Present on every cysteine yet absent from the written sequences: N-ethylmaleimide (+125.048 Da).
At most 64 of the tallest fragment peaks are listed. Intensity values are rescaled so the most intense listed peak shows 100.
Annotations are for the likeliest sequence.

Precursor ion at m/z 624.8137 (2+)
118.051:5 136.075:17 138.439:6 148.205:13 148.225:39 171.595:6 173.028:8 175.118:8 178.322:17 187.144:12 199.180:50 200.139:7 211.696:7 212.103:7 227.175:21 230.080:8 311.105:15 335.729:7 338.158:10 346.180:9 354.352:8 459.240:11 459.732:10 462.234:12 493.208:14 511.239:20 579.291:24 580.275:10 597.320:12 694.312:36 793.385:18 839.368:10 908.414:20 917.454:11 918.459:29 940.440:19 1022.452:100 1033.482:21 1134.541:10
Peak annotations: y1 at 175.118; a2 at 199.180; b2 at 227.175; y4 at 579.291; y5 at 694.312; y6 at 793.385; y7 at 908.414; y8 at 1022.452
Proposed sequence: LLNDVDEFQR 99%
Elemental formula: C54H85N15O19
Share of listed intensity explained: 42%
Bonds covered: 6 of 9
Measured neutral mass: 1247.613 Da
Residues whose order the peaks leave open: E7-Q9

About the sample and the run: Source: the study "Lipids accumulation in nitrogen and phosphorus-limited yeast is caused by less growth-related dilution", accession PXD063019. Species in the dataset: Yarrowia lipolytica and Rhodotorula toruloides. The sample: strain: IFO0880; material: cells; method: label-free data-dependent acquisition, Orbitrap Fusion Lumos. Enzyme: trypsin. The technique used to fragment the peptides was HCD.